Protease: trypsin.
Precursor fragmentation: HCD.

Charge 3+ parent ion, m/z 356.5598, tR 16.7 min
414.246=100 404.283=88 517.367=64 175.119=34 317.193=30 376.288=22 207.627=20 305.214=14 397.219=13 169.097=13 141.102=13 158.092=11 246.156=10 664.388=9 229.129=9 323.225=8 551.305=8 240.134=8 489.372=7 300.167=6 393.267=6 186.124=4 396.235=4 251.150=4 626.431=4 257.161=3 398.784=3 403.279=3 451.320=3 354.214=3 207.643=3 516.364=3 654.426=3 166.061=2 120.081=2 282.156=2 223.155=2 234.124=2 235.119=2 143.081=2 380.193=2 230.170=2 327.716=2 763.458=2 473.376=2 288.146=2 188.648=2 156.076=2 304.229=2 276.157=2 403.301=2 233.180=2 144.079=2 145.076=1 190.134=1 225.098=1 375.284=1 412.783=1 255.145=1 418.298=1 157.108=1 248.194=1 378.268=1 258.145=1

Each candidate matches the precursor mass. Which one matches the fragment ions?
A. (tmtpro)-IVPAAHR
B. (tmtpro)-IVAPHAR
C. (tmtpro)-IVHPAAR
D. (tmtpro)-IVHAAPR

(tmtpro)-IVHPAAR, option C. How many b and y ions match? 5 for A, 6 for B, 11 for C and 9 for D.

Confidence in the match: confident, 99%
Fragment assignments:
175.119: y1
246.156: y2
317.193: y3
414.246: y4
207.627: y4 2+
551.305: y5
276.157: y5 2+
418.298: b1
517.367: b2
654.426: b3
327.716: b3 2+
157.108: y1-H2O
158.092: y1-NH3
229.129: y2-NH3
300.167: y3-NH3
396.235: y4-H2O
397.219: y4-NH3
489.372: a2
626.431: a3
141.102: int(PA-CO)
143.081: int(AA)
169.097: int(PA)
235.119: int(HP)
240.134: int(PAA)
305.214: tag ion